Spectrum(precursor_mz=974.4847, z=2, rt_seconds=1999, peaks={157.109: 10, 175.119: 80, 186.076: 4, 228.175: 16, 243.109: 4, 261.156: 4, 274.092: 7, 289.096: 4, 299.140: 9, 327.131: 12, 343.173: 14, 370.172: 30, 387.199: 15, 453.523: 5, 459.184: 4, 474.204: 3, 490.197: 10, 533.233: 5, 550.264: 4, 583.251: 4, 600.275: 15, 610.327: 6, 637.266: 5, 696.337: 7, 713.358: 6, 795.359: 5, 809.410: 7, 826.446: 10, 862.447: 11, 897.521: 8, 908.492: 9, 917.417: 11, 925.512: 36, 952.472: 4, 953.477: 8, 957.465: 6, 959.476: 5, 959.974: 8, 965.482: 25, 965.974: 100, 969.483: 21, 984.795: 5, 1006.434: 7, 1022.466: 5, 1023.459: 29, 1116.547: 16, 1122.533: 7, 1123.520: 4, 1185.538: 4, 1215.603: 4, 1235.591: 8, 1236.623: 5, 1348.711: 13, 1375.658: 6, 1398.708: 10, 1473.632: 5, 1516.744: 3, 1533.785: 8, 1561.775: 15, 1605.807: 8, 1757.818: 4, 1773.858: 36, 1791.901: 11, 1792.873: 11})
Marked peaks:
y1-H2O+	157.109
y1+	175.119
b3+	343.173
y3-NH3+	370.172
y3+	387.199
internal PMSSA	474.204
y4-NH3+	533.233
y4+	550.264
b5-NH3+	583.251
b5+	600.275
internal PMSSAY	637.266
b6-NH3+	696.337
b6+	713.358
y7+	795.359
b7-NH3+	809.410
b7+	826.446
a8+	897.521
b8-NH3+	908.492
b8+	925.512
prec-H2O++	965.482
prec-NH3++	965.974
y9-NH3+	1006.434
y9+	1023.459
y10+	1122.533
y12+	1348.711
b13+	1398.708
a14+	1533.785
b14+	1561.775
y14+	1605.807
b16+	1773.858
Suggested sequence: RGEQELLVPMSSAYPDR
Confidence in the match: 0.99
Close rivals: none close
Mods: none
Molecular formula: C83H134N24O28S
Monoisotopic mass: 1946.9520 Da
Precursor mass error: +1.5 ppm
Intensity explained: 68%
From protein: Alpha-1-B glycoprotein (A1BG, F6VJR6)
Protein positions: 248-264
Protein's organism: Equus caballus
Order taken from the database: R1-E3, Q4-E5, P9-M10, S11-A13, P15-D16

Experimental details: Organism(s): Equus caballus. Paired proteomic comparison of seminal plasma and spermatozoa fractions obtained from the same ejaculates of adult stallions. The aim is to compare abundance-based functional specialization between the two semen compartments. Proteolytic enzyme: trypsin. The spectra come from Q Exactive HF, and fragmentation was by HCD.